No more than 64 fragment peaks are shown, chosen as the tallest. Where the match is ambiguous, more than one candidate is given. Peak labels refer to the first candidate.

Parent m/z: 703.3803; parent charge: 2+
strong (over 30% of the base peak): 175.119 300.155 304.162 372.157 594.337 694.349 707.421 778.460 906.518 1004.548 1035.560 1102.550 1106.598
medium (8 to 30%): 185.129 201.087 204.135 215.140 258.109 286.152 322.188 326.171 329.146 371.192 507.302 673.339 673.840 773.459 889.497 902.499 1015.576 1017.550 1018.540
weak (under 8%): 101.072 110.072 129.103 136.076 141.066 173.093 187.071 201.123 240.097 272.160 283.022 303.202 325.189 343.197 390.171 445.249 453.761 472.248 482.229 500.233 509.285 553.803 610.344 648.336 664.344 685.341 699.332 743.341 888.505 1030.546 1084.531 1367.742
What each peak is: 175.119 (y1 +R) | 322.188 (y2 +F) | 507.302 (y3 +K[Carbamidomethyl]) | 594.337 (y4 +S) | 707.421 (y5 +I) | 778.460 (y6 +A) | 906.518 (y7 +Q) | 453.761 (y7²⁺) | 1035.560 (y8 +E) | 1106.598 (y9 +A) | 553.803 (y9²⁺) | 610.344 (y10²⁺ +L) | 187.071 (b2 +AD) | 300.155 (b3 +L) | 371.192 (b4 +A) | 500.233 (b5 +E) | 699.332 (b7 +QA) | 888.505 (y7-H2O) | 889.497 (y7-NH3) | 445.249 (y7-NH3²⁺) | 1017.550 (y8-H2O) | 1018.540 (y8-NH3) | 482.229 (b5-H2O) | 272.160 (a3) | 343.197 (a4) | 173.093 (int AE-CO) | 185.129 (int LA) | 201.087 (int AE) | 201.123 (int IS) | 240.097 (int EQ-H2O) | 258.109 (int EQ) | 329.146 (int AEQ) | 101.072 (immonium Q)
Candidate sequences:
* ADLAEQAISK[Carbamidomethyl]FR	probable
Modifications: carbamidomethylation on K10 | Elemental formula: C61H100N18O20 | Error: +7.1 ppm | Bonds covered: 10 of 11 | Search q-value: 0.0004 | Residues whose order the peaks leave open: A1-D2

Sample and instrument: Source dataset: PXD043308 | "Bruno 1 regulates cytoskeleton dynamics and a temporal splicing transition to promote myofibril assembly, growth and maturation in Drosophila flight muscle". The sample comes from Drosophila melanogaster. Conditions of this sample: material: flight muscle. Enzymatic digestion was performed using trypsin. Spectra from Q Exactive HF, fragmentation method HCD.